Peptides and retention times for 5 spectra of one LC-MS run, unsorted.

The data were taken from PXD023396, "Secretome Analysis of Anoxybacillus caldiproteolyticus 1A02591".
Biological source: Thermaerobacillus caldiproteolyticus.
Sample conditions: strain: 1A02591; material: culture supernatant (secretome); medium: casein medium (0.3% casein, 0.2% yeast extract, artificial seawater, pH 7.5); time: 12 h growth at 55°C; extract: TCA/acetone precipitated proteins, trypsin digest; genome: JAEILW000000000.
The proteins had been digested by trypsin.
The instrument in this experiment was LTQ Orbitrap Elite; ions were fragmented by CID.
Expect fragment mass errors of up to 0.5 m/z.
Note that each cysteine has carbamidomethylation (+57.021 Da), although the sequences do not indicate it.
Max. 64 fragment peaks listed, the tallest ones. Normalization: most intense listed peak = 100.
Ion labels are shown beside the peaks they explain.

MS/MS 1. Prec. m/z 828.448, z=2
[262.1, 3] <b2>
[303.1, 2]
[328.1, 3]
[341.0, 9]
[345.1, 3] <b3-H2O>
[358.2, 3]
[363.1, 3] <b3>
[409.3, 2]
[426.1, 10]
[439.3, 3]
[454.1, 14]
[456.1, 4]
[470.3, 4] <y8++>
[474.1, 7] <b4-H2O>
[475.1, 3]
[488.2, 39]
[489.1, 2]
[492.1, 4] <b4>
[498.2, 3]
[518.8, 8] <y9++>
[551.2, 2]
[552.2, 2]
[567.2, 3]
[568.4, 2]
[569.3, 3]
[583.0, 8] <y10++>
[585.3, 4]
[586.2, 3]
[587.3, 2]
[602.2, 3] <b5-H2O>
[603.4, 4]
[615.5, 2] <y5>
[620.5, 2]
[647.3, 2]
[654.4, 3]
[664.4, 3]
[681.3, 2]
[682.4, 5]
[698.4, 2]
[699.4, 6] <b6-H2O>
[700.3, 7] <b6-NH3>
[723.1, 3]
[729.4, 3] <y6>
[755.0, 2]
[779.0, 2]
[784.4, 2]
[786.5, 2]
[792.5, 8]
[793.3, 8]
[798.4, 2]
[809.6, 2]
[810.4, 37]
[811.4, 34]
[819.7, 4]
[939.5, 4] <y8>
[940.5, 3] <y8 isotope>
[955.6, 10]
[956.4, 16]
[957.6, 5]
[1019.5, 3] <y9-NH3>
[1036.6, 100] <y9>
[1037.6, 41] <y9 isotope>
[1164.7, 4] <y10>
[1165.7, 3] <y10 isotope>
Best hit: FNTEKPPLNNVNIR (99%)
Eluted at 57.5 min

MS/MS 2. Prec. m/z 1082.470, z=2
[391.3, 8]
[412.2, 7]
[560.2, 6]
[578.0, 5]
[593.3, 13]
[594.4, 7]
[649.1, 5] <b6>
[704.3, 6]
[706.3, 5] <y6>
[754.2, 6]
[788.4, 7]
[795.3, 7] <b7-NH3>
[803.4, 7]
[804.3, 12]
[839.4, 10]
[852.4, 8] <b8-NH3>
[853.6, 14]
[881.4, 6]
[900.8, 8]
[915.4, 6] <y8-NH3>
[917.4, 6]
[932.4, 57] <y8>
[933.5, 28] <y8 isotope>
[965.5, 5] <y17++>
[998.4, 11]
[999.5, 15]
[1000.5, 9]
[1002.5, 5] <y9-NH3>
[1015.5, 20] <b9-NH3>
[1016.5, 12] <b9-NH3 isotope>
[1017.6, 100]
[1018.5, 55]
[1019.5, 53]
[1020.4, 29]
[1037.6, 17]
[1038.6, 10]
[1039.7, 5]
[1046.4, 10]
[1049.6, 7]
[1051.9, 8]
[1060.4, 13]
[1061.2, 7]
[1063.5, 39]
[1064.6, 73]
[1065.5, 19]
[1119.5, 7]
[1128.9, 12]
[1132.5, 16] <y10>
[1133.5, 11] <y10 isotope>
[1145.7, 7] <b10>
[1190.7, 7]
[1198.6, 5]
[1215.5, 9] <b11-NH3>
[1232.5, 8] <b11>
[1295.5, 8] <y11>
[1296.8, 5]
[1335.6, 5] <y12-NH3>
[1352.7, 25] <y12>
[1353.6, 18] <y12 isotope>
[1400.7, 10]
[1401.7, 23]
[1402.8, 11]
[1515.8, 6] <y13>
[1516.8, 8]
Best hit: YAGENNYGYLSPEMENNAK (99%)
Eluted at 68.9 min

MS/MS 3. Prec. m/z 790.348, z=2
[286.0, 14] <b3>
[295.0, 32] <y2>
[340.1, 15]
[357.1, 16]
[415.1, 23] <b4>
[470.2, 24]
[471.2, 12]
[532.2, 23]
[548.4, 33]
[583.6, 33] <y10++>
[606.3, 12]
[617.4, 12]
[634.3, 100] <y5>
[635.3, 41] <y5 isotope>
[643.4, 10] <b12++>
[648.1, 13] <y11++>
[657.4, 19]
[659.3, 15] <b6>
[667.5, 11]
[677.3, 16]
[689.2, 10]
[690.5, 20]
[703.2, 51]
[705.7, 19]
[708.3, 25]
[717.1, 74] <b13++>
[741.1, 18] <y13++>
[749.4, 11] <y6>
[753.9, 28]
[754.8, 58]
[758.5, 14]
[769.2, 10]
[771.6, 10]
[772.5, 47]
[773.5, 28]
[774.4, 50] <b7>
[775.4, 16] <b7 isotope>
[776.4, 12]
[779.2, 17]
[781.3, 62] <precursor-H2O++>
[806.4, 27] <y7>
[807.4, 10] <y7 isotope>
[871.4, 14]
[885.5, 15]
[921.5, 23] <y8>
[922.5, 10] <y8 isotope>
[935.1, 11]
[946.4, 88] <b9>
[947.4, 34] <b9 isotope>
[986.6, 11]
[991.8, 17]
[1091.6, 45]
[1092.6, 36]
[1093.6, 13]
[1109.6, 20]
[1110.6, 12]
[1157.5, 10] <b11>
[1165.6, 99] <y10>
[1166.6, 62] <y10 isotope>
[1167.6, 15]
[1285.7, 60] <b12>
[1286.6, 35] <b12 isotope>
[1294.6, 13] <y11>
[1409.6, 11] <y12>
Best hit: VADEPFDGDPNKFE (99%)
Eluted at 67.1 min

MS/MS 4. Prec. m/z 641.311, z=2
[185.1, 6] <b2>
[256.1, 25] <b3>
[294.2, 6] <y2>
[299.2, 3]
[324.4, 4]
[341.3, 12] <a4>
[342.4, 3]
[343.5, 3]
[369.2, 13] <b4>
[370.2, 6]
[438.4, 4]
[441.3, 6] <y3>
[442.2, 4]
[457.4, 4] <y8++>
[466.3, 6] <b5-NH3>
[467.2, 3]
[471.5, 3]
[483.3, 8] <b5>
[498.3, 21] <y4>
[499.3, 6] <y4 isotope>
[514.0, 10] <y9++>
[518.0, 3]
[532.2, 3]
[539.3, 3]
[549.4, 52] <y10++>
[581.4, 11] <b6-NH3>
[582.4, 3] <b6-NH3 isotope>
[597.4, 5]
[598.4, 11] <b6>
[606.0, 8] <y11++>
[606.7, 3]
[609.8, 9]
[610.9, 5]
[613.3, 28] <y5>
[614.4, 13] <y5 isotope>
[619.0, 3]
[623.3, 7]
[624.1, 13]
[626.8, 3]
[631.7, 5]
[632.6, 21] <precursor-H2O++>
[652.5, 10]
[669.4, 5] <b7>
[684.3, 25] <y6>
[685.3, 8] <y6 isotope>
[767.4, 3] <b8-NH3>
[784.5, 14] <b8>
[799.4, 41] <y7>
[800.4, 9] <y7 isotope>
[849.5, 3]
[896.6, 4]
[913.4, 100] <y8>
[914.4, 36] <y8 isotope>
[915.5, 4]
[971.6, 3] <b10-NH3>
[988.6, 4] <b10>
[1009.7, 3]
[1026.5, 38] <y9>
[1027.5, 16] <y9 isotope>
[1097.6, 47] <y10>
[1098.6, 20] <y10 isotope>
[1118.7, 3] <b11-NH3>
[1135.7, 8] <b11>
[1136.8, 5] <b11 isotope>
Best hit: ALALNDADGFM[Oxidation]K (99%)
Eluted at 65.0 min

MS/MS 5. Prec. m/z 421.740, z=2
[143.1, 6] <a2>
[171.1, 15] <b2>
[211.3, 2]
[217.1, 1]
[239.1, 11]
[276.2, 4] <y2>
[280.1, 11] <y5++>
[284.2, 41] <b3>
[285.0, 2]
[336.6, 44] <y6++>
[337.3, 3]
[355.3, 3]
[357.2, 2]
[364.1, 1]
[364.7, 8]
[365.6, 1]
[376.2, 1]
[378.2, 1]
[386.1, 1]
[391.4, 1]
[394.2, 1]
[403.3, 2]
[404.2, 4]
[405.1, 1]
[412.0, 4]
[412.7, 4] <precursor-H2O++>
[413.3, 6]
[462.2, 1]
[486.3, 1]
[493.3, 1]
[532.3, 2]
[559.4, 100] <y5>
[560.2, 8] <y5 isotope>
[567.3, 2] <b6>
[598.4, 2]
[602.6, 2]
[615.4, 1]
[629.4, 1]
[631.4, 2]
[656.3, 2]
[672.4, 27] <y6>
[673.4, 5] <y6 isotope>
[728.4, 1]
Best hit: AVLPADTR (99%)
Eluted at 34.6 min